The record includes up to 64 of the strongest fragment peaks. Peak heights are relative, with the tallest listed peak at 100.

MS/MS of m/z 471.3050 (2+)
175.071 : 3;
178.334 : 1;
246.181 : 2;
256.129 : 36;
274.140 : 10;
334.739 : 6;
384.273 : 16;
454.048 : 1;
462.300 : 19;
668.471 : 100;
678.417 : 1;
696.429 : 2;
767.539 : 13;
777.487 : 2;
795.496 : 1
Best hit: SSVPVLIVK (very high, 99%)
Modified residues: none
Molecular formula: C44H80N10O12
Monoisotopic mass: 940.5957 Da
Backbone bonds with an ion: 4 of 8
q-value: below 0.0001
Neutral mass: 940.595 Da
Stretches of unproven order: P4-I7
Peak assignments:
175.071 : 3 = b2;
178.334 : 1 = n/a;
246.181 : 2 = y2;
256.129 : 36 = b3-H2O;
274.140 : 10 = b3;
334.739 : 6 = y6²⁺;
384.273 : 16 = y7²⁺;
454.048 : 1 = n/a;
462.300 : 19 = precursor-H2O²⁺;
668.471 : 100 = y6;
678.417 : 1 = b7-H2O;
696.429 : 2 = b7;
767.539 : 13 = y7;
777.487 : 2 = b8-H2O;
795.496 : 1 = b8

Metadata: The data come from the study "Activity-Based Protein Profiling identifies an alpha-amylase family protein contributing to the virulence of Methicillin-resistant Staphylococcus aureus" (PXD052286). The sample originates from Staphylococcus aureus. Conditions of this sample: strain: USA300 JE2; material: cells; medium: tryptic soy agar with 100 mM MgCl2; time: 24 h growth; extract: streptavidin enrichment of probe-labelled proteins. Digested with trypsin. Precursors were fragmented using CID; instrument: LTQ Orbitrap.